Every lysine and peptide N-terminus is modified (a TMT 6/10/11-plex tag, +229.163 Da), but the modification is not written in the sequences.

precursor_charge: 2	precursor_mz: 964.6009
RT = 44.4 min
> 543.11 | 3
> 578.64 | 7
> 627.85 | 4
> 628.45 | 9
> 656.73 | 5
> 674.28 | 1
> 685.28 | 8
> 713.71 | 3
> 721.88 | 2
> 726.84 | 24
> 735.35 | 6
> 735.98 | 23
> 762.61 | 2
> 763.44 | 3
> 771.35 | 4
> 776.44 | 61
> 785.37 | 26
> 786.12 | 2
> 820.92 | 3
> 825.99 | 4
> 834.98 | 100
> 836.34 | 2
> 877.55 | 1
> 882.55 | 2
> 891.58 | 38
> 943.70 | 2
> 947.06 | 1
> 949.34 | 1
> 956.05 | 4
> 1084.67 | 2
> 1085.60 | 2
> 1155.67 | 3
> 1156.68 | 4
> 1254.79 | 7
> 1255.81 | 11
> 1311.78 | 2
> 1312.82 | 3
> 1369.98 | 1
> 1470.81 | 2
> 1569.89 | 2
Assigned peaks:
ion	m/z
b3 +IKA	771.35
b6 +ALE	1084.67
b7 +A	1155.67
b8 +V	1254.79
b8^2	627.85
b9 +G	1311.78
b13^2	834.98
b11-H2O^2 or b11-NH3^2	726.84
Best hit: IKAALEAVGGTVVLE
Probability: 99%
Runners-up: none
Modifications: only the fixed ones | Calculated monoisotopic mass: 1927.1760 Da | Mass error: +5.9 ppm | Cleavages seen: 6 of 14 | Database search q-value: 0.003 | Protein match: Large ribosomal subunit protein bL12m (MRPL12, P52815) | Organism: Homo sapiens | Measured neutral mass: 1927.187 Da | Residues whose order the peaks leave open: I1-A3, A4-E6, G10-V13, L14-E15

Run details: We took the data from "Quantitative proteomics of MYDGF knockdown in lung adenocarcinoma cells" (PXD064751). The sample derives from Homo sapiens. Digestion protease: trypsin. The instrument was Orbitrap Fusion Lumos, and the fragmentation method was CID. The fragment scans are low resolution (about ±0.5 m/z).